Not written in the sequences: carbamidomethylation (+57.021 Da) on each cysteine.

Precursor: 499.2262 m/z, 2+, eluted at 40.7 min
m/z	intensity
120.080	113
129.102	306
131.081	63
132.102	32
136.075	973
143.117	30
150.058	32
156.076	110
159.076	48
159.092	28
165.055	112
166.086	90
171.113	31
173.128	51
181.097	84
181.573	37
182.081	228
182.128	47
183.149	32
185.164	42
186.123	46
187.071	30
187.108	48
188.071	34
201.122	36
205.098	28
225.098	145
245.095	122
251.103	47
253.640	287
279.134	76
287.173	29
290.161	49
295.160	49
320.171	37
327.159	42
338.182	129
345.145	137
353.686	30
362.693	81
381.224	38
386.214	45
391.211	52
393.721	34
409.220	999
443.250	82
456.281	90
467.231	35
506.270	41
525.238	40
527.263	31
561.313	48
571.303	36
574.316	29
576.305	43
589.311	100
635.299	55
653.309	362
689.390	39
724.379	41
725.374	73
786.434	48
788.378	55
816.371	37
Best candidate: HSLAPM(ox)YY
Confidence: 0.99
Elemental formula: C46H64N10O13S
Calculated monoisotopic mass: 996.4375 Da
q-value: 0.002
Measured neutral mass: 996.438 Da
Order taken from the database: H1-S2
Ions assigned:
Imm-Y	136.075
internal SL-CO	173.128
y1	182.081
internal SL	201.122
b2	225.098
internal PM(ox)	245.095
b5²⁺	253.640
b3-H2O	320.171
b6²⁺	327.159
b3	338.182
y2	345.145
a4	381.224
b4-H2O	391.211
b4	409.220
p-CH4SO²⁺	467.231
b5	506.270
y4-CH4SO	525.238
b6-CH4SO	589.311
b6-H2O	635.299
b6	653.309
a7	788.378
b7	816.371

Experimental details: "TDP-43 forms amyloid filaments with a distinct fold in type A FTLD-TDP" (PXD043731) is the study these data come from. The sample was prepared from Homo sapiens. Digest: chymotrypsin. Tandem mass spectra were obtained on Orbitrap Eclipse by means of HCD fragmentation.